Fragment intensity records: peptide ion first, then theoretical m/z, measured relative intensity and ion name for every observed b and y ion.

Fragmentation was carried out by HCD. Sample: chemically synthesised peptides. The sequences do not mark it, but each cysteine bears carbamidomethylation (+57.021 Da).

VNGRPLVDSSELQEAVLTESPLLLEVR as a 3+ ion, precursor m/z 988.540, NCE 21
175.12 741 = y1; 274.19 741 = y2; 403.23 1852 = y3; 427.24 370 = b4; 516.31 1482 = y4
629.40 741 = y5; 635.37 741 = y11^2+; 698.36 1111 = b13^2+; 736.45 370 = b7; 762.89 2964 = b14^2+
798.40 8886 = b15^2+; 839.53 6293 = y7; 847.94 9999 = b16^2+; 904.48 6664 = b17^2+; 926.57 8520 = y8
955.00 3703 = b18^2+; 1019.53 2221 = b19^2+; 1055.61 6293 = y9; 1063.04 3332 = b20^2+; 1156.66 8886 = y10
1168.11 370 = b22^2+; 1224.65 741 = b23^2+; 1267.66 741 = b12; 1269.74 5927 = y11; 1281.19 741 = b24^2+
1345.72 370 = b25^2+; 1368.81 1482 = y12; 1395.72 741 = b13; 1595.80 370 = b15

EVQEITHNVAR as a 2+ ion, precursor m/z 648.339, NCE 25
175.12 1400 = y1; 229.12 1100 = b2; 246.16 1200 = y2; 345.22 700 = y3; 349.19 100 = y6^2+
357.18 1899 = b3; 405.73 500 = y7^2+; 459.27 2199 = y4; 470.25 900 = y8^2+; 486.22 3401 = b4
525.76 4699 = b9^2+; 534.28 8700 = y9^2+; 583.82 2099 = y10^2+; 596.33 3798 = y5; 599.30 1300 = b5
697.37 9999 = y6; 700.35 600 = b6; 810.46 3701 = y7; 837.41 400 = b7; 939.50 3501 = y8
951.45 300 = b8; 1050.52 800 = b9; 1067.56 2099 = y9; 1121.56 700 = b10

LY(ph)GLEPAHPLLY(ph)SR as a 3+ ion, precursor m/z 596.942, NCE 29
175.12 900 = y1; 357.12 2600 = b2; 414.14 1000 = b3; 414.70 2500 = y6^2+; 481.21 1999 = b8^2+
483.23 600 = y7^2+; 505.18 700 = y3; 527.23 1100 = b4; 567.28 5000 = y9^2+; 618.26 900 = y4
656.27 800 = b5; 716.85 5200 = y12^2+; 731.35 800 = y5; 824.36 600 = b7; 828.40 9999 = y6
838.37 3200 = y13^2+